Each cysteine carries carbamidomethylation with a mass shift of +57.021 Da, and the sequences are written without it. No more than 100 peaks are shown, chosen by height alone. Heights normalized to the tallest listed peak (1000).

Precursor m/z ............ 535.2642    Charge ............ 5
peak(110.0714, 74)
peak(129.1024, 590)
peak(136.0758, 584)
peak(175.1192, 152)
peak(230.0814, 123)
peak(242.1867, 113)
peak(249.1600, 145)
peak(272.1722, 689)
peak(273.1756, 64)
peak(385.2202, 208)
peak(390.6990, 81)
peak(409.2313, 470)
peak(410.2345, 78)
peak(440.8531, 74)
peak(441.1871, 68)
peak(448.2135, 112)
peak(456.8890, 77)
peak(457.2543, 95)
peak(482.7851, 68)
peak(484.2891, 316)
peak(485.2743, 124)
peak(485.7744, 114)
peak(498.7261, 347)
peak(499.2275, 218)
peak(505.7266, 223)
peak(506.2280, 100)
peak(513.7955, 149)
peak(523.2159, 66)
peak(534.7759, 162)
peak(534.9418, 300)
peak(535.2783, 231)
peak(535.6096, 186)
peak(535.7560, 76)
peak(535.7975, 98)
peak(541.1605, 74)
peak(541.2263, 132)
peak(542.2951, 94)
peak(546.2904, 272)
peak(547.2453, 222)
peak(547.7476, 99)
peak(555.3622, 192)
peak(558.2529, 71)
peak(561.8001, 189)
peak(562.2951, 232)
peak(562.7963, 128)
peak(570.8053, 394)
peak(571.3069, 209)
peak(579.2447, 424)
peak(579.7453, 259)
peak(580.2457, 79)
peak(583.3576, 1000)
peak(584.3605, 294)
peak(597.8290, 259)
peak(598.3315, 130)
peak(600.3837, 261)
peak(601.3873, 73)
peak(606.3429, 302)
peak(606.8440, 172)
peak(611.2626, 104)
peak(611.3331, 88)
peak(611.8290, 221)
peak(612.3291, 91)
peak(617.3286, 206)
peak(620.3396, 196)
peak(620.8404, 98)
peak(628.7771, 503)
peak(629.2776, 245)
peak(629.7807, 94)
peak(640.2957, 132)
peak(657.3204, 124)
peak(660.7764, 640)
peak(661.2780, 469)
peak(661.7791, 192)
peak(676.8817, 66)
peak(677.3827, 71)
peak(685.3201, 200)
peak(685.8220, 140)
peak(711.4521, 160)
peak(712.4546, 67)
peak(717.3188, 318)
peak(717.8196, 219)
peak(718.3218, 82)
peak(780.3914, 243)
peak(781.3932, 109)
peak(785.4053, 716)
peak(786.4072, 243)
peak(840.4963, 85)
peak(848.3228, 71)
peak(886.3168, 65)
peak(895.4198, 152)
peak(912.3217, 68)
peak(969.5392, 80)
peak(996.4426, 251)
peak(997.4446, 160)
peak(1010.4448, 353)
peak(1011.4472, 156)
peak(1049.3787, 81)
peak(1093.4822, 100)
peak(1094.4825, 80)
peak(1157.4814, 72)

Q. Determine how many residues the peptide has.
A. Peptide length = 22 residues.

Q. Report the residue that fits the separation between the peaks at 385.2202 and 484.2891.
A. Gap of 99.0689 observed, consistent with residue mass 99.0684 for valine (V).

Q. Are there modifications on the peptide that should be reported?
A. Reportable modification: yes; oxidation on M14.

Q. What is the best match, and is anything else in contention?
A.
#1 RVEVVKEENGVIYM(+15.99)DDYAHHPR (0.99)

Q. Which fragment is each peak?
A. 110.0714 -> immonium H, 136.0758 -> immonium Y, 175.1192 -> y1+, 272.1722 -> y2+, 273.1756 -> y2+ isotope, 385.2202 -> b3+, 390.6990 -> y6++, 409.2313 -> y3+, 410.2345 -> y3+ isotope, 440.8531 -> y10+++, 441.1871 -> y10+++ isotope, 448.2135 -> y7++, 484.2891 -> b4+, 485.2743 -> b8++, 485.7744 -> b8++ isotope, 505.7266 -> y8++, 506.2280 -> y8++ isotope, 541.1605 -> internal-YM(+15.99)DD, 542.2951 -> b9++, 546.2904 -> y4+, 547.2453 -> y9-CH4SO++, 547.7476 -> y9-CH4SO++ isotope, 555.3622 -> a5+, 561.8001 -> b10-H2O++, 562.2951 -> b10-NH3++, 562.7963 -> b10-NH3++ isotope, 570.8053 -> b10++, 571.3069 -> b10++ isotope, 579.2447 -> y9++, 579.7453 -> y9++ isotope, 580.2457 -> y9++ 2nd isotope, 583.3576 -> b5+, 584.3605 -> b5+ isotope, 611.3331 -> b11-H2O++, 611.8290 -> b11-NH3++, 612.3291 -> b11-NH3++ isotope, 617.3286 -> y5+, 620.3396 -> b11++, 620.8404 -> b11++ isotope, 628.7771 -> y10-CH4SO++, 629.2776 -> y10-CH4SO++ isotope, 629.7807 -> y10-CH4SO++ 2nd isotope, 660.7764 -> y10++, 661.2780 -> y10++ isotope, 661.7791 -> y10++ 2nd isotope, 676.8817 -> b12++, 677.3827 -> b12++ isotope, 685.3201 -> y11-CH4SO++, 685.8220 -> y11-CH4SO++ isotope, 711.4521 -> b6+, 712.4546 -> b6+ isotope, 717.3188 -> y11++, 717.8196 -> y11++ isotope, 718.3218 -> y11++ 2nd isotope, 780.3914 -> y6+, 781.3932 -> y6+ isotope, 840.4963 -> b7+, 895.4198 -> y7+, 969.5392 -> b8+, 1010.4448 -> y8+, 1011.4472 -> y8+ isotope, 1093.4822 -> y9-CH4SO+, 1094.4825 -> y9-CH4SO+ isotope, 1157.4814 -> y9+

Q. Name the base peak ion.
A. m/z 583.3576: b5+, the first 5 residues (RVEVV), charge 1+.

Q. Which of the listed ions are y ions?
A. y1, y2, y3, y4, y5, y6, y7, y8, y9, y10 and y11.

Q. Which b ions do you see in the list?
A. b3, b4, b5, b6, b7, b8, b9, b10, b11 and b12.

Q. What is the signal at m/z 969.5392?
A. m/z 969.5392, ion b8+, the first 8 residues (RVEVVKEE), charge 1+.